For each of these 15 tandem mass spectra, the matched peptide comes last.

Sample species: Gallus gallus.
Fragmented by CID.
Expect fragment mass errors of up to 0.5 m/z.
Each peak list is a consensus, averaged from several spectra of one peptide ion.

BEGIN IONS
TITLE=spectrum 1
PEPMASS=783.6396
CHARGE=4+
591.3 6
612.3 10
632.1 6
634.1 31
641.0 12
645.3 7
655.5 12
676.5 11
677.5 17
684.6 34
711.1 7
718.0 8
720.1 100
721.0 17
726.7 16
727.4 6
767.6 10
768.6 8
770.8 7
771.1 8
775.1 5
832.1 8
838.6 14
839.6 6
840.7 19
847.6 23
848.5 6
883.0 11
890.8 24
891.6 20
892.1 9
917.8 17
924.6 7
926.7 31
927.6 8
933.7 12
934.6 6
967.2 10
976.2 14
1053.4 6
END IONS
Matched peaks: 720.1 (y14++); 684.6 (y13++); 634.1 (y12++); 926.7 (y18++); 847.6 (b14++); 840.7 (y16++); 838.6 (b14-H2O++); 976.2 (y19++); 933.7 (b16++); 641.0 (b10++); 655.5 (y6+); 883.0 (b15++); 676.5 (b11++); 924.6 (b16-H2O++); 591.3 (b9++); 1053.4 (b8+)
ID: WGKDC(cam)QDYQVATQIATGQFAAHPAIQVK [90%]
Mods: carbamidomethylation on C5; Matched intensity: 58%; Protein match: Vitellogenin-3 (Fragments) (VTG3, Q91025); Residues: 305-332

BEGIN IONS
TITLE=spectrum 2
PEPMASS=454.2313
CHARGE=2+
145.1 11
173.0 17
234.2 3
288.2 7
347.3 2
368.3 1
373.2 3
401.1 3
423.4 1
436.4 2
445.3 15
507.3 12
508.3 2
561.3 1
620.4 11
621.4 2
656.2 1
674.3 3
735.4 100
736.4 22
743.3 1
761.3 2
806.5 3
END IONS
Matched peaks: 735.4 (y6+); 736.4 (y6+ isotope); 173.0 (b2+); 445.3 (precursor-H2O++); 507.3 (y4+); 620.4 (y5+); 145.1 (a2+); 288.2 (b3+); 401.1 (b4+); 234.2 (y2+); 806.5 (y7+); 373.2 (a4+); 674.3 (b6+); 621.4 (y5+ isotope); 347.3 (y3+); 508.3 (y4+ isotope); 561.3 (b5+)
ID: TADIC(cam)LSK [99%]
Mods: carbamidomethylation on C5; Matched intensity: 96%; Protein match: Apolipoprotein B (APOB, P11682); Residues: 24-31

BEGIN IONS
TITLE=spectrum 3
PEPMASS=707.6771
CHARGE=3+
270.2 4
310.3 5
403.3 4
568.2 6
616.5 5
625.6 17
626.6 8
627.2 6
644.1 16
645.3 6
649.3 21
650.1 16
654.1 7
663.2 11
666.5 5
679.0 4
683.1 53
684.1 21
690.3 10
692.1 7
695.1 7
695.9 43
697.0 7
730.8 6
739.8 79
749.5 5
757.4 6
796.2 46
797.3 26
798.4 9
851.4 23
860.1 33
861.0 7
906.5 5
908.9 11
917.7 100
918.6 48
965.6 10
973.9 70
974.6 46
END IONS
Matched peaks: 917.7 (y15++); 739.8 (y12++); 973.9 (y16++); 683.1 (y11++); 796.2 (y13++); 860.1 (y14++); 851.4 (y14-NH3++ or y14-H2O++); 649.3 (y5-NH3+); 625.6 (y10++); 908.9 (y15-NH3++ or y15-H2O++); 663.2 (b12++); 627.2 (b6-NH3+); 757.4 (b7+); 310.3 (y2+); 666.5 (y5+); 906.5 (b16++); 403.3 (b4+)
ID: SSLDQLIDDHTVMQVEYK [99%]
Mods: none; Matched intensity: 61%; Protein match: Ovostatin (P20740); Residues: 1391-1408

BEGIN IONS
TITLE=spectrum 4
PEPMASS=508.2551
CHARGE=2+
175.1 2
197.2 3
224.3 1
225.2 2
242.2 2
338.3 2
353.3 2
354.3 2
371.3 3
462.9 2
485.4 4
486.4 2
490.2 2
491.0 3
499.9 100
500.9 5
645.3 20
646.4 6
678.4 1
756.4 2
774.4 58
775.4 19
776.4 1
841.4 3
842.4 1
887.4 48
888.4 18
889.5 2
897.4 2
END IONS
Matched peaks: 774.4 (y5+); 887.4 (y6+); 645.3 (y4+); 775.4 (y5+ isotope); 888.4 (y6+ isotope); 646.4 (y4+ isotope); 485.4 (y3+); 371.3 (b3+); 841.4 (b6+); 338.3 (y2+); 225.2 (b2-NH3+); 353.3 (b3-H2O+); 242.2 (b2+); 175.1 (y1+); 486.4 (y3+ isotope); 842.4 (b6+ isotope)
ID: KIEC(cam)FYR [99%]
Mods: carbamidomethylation on C4; Matched intensity: 61%; Protein match: Riboflavin-binding protein (P02752); Residues: 87-93

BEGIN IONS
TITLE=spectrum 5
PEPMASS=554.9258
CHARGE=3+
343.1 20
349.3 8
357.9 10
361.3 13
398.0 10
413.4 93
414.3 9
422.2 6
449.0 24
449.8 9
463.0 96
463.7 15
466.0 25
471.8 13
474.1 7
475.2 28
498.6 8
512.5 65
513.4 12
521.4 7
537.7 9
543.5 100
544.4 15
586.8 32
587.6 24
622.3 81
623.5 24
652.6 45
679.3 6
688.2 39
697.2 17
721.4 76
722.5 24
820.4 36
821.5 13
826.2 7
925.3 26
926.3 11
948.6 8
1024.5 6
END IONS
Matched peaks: 543.5 (y8++); 413.4 (b7-H2O++); 622.3 (y4+); 721.4 (y5+); 512.5 (y12+++ or b9-H2O++); 652.6 (y10++); 688.2 (y11++); 820.4 (y6+); 586.8 (y9++); 475.2 (y3+); 722.5 (y5+ isotope); 343.1 (b3-NH3+ or y2-H2O+); 697.2 (b6-H2O+); 821.5 (y6+ isotope); 361.3 (y2+ or y5++); 471.8 (b8++); 349.3 (b6-H2O++); 948.6 (y7+); 474.1 (b4-NH3+); 826.2 (b7-NH3+); 521.4 (b9++); 422.2 (b7++); 1024.5 (b9-NH3+)
ID: QC(cam)AMSHQVVFNWR [99%]
Mods: carbamidomethylation on C2; Matched intensity: 69%; Protein match: Mucin-6 (MUC6, F1NBL0); Residues: 235-247

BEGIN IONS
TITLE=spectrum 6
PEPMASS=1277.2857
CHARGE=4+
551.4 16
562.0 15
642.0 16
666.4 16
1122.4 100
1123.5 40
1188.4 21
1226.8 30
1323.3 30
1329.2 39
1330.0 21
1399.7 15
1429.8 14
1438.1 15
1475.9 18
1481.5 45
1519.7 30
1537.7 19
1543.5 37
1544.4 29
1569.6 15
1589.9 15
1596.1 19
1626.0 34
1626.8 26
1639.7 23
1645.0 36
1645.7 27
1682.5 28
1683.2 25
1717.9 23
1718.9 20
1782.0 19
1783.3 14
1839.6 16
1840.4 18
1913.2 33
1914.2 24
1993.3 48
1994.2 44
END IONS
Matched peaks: 1122.4 (y10+); 1993.3 (b34++); 1123.5 (y10+ isotope); 1329.2 (b34+++); 1645.0 (b43+++); 1626.0 (b28++); 1913.2 (b33++); 1226.8 (b32+++); 1519.7 (b39+++); 1682.5 (b29++); 1717.9 (b30++); 1188.4 (b31+++); 1596.1 (b42+++); 1782.0 (b31++); 1475.9 (y38+++); 666.4 (y6+); 551.4 (y5+); 642.0 (y11++); 1839.6 (b32++ or y31++); 562.0 (y10++); 1399.7 (y35+++ or b36+++); 1569.6 (b27++); 1429.8 (y12+ or b25++)
ID: GTC(cam)TVYGNGHYMSFDGEKFDFLGDC(cam)DYILAQDFC(cam)PNNMDAGTFR [90%]
Mods: carbamidomethylation on C3, carbamidomethylation on C25 and carbamidomethylation on C34; Matched intensity: 60%; Protein match: Mucin-5B (MUC5B, Q98UI9); Residues: 863-906

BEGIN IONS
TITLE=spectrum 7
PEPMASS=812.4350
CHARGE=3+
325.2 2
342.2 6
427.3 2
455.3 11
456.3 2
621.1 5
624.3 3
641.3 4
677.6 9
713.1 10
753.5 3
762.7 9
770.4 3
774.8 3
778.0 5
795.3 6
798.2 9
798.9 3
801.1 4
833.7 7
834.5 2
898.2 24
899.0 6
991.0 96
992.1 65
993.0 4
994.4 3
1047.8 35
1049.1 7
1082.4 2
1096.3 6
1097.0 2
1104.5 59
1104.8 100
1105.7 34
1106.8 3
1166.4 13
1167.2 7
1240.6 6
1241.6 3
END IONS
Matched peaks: 1104.8 (y20++); 991.0 (y18++); 1047.8 (y19++); 898.2 (y17++); 455.3 (b4+); 713.1 (y13++); 798.2 (y15++); 677.6 (y12++); 762.7 (y14++); 833.7 (y16++); 342.2 (b3+); 795.3 (y7-NH3+); 1240.6 (y11+); 621.1 (y11++); 641.3 (b5+); 624.3 (b5-NH3+); 1241.6 (y11+ isotope); 770.4 (b6+); 325.2 (b3-NH3+); 1082.4 (b10+); 427.3 (a4+); 456.3 (b4+ isotope)
ID: NLNIWEAAVALPLAFHSVMPNK [90%]
Mods: none; Matched intensity: 61%

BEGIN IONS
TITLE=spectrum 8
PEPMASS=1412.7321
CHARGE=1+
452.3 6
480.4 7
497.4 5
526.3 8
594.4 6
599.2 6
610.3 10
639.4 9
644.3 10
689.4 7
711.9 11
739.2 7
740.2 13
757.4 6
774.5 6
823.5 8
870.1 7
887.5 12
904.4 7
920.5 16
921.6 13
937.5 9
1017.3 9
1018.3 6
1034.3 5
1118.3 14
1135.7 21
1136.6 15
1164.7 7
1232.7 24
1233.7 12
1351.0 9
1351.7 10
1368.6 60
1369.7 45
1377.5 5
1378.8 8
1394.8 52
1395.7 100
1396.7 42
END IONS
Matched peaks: 1395.7 (precursor-NH3+); 1394.8 (precursor-H2O+); 1232.7 (y11-NH3+); 1135.7 (y10+); 920.5 (y8-NH3+); 1136.6 (y10+ isotope); 1233.7 (y11-NH3+ isotope); 887.5 (b8+); 937.5 (y8+); 639.4 (y5+); 823.5 (y7+); 526.3 (y4+)
ID: YNPTNAILFFGR [99%]
Mods: none; Matched intensity: 45%; Protein match: Ovalbumin-related protein Y (SERPINB14B, P01014); Residues: 373-384

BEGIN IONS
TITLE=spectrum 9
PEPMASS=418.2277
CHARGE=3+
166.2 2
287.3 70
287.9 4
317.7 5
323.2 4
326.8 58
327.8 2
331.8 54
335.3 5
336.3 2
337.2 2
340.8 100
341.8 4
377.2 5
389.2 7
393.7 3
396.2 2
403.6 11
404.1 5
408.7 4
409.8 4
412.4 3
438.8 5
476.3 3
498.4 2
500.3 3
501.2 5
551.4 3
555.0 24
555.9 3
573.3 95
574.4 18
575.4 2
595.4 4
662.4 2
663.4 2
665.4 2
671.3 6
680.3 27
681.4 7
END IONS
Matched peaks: 340.8 (b6++); 573.3 (y5+); 287.3 (y5++); 331.8 (b6-H2O++); 680.3 (b6+); 555.0 (y9++); 574.4 (y5+ isotope); 389.2 (b7++); 681.4 (b6+ isotope); 438.8 (b8++); 476.3 (y4+); 498.4 (y8++)
ID: GSIHWVPVTEK [99%]
Mods: none; Matched intensity: 73%

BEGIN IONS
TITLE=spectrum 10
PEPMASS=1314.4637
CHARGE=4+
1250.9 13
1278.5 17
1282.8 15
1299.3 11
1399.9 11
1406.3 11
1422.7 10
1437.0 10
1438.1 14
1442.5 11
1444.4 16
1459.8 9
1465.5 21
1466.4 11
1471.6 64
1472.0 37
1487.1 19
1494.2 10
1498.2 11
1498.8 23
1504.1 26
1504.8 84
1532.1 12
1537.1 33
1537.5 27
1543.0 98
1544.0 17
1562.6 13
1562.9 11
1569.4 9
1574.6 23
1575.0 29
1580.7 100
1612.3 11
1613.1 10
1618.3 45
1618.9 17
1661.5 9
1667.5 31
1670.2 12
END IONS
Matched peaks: 1504.8 (y25++); 1618.3 (y42+++); 1459.8 (b14+)
ID: AGQFLLDVSQTTVVSGIRNFLINETARLTKLAEQLMEKIKNLC(cam)YTK [90%]
Mods: carbamidomethylation on C43; Matched intensity: 14%; Protein match: Apovitellenin-1 (P02659); Residues: 57-102

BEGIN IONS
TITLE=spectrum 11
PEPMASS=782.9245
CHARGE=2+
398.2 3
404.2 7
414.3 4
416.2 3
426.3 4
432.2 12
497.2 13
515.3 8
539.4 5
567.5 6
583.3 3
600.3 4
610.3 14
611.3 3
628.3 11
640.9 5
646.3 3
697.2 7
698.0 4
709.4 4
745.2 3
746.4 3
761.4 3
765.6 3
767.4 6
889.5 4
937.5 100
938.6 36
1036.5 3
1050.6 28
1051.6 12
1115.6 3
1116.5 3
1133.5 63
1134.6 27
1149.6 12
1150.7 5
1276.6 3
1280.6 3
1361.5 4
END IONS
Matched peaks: 937.5 (y8+); 938.6 (y8+ isotope); 1050.6 (y9+); 610.3 (b6-H2O+); 497.2 (b5-H2O+); 1149.6 (y10+); 1051.6 (y9+ isotope); 628.3 (b6+); 515.3 (b5+); 1150.7 (y10+ isotope); 539.4 (y4+); 426.3 (y3+); 600.3 (a6+); 709.4 (y6+); 416.2 (b4+); 1276.6 (b12+); 398.2 (b4-H2O+)
ID: TAGWVIPMGLIHNR [99%]
Mods: none; Matched intensity: 59%; Protein match: Ovotransferrin (P02789); Residues: 480-493

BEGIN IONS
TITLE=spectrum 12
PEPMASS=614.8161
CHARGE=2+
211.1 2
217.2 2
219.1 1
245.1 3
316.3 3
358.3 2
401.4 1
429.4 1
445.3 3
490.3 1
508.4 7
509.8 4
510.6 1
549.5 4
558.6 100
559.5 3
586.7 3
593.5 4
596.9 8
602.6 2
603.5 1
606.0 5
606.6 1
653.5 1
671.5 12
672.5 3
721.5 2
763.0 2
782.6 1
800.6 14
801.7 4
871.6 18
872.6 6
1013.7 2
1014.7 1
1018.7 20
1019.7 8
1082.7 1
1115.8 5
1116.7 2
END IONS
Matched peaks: 558.6 (y9++ or b5+); 1018.7 (y8+); 871.6 (y7+); 800.6 (y6+); 671.5 (y5+); 1019.7 (y8+ isotope); 508.4 (y4+); 872.6 (y7+ isotope); 606.0 (precursor-H2O++); 1115.8 (y9+); 509.8 (y8++); 801.7 (y6+ isotope); 549.5 (y9-H2O++); 672.5 (y5+ isotope); 721.5 (b6+); 1116.7 (y9+ isotope); 429.4 (b4+); 1082.7 (b9+)
ID: IPFAEYPTYK [99%]
Mods: none; Matched intensity: 82%; Protein match: Vitellogenin-2 (VTG2, P02845); Residues: 696-705

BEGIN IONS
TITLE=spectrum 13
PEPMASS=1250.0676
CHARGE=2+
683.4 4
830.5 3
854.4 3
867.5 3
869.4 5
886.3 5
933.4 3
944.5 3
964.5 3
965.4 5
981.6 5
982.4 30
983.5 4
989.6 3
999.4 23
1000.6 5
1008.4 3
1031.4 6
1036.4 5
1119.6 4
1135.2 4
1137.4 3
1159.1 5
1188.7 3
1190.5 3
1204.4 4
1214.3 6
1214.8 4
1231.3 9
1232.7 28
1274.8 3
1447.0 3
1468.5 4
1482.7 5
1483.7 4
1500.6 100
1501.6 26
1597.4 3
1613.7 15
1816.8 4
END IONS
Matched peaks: 1500.6 (y13+); 982.4 (b9-NH3+); 1501.6 (y13+ isotope); 999.4 (b9+); 1613.7 (y14+); 1031.4 (y9+); 1482.7 (y13-H2O+); 886.3 (b8+); 869.4 (b8-NH3+); 1000.6 (b9+ isotope); 1468.5 (b13+); 983.5 (b9-NH3+ isotope); 1483.7 (y13-H2O+ isotope); 683.4 (y6+); 1816.8 (b16+); 830.5 (y7+); 944.5 (y8+)
ID: DNLAAC(cam)QLLPEDQSNFGFC(cam)TAK [90%]
Mods: carbamidomethylation on C6 and carbamidomethylation on C19; Matched intensity: 69%

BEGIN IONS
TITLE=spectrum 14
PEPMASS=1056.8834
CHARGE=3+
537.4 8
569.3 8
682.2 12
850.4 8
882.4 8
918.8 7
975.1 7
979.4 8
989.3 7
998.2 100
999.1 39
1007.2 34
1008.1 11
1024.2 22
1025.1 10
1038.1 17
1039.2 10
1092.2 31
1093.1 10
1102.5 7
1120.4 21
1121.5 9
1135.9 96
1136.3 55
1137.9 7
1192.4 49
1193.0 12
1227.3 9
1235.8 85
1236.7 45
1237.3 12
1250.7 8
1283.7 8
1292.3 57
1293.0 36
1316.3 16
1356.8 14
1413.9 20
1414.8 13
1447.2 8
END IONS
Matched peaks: 1135.9 (y21++); 1235.8 (y23++); 1292.3 (y24++); 1192.4 (y22++); 1092.2 (y20++); 1120.4 (b22++); 1413.9 (y26++); 1038.1 (y29+++); 1356.8 (y25++); 682.2 (b7-NH3+); 569.3 (b6-NH3+); 882.4 (b9-NH3+); 918.8 (y17++); 975.1 (y18++)
ID: GGVENELSLSAYITIALLEAGHSMSHTVIR [90%]
Mods: none; Matched intensity: 46%; Protein match: Ovostatin (P20740); Residues: 1099-1128

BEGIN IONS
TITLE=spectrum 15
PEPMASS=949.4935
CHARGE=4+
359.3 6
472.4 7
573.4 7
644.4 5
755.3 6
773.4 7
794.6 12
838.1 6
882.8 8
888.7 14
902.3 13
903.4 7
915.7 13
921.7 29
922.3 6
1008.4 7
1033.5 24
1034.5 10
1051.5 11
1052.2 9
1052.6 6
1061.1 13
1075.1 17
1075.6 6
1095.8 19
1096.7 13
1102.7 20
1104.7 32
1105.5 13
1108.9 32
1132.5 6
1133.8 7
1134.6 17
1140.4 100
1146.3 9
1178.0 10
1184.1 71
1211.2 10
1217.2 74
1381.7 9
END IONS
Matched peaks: 1217.2 (y33-H2O+++ or b33+++); 1104.7 (b20++); 1108.9 (y30+++); 1033.5 (y9+); 1095.8 (b20-H2O++); 902.3 (y8+); 1061.1 (b19++); 794.6 (y14++); 1034.5 (y9+ isotope); 1052.2 (b19-H2O++); 1381.7 (b25++); 773.4 (y7+); 903.4 (y8+ isotope); 573.4 (y5+); 1132.5 (y10+); 359.3 (y3+); 838.1 (y15++); 644.4 (y6+)
ID: QELTNWEIAQTVLVALHSSSPTQEVMEEATLIVK [90%]
Mods: none; Matched intensity: 42%; Protein match: Vitellogenin-1 (VTG1, P87498); Residues: 389-422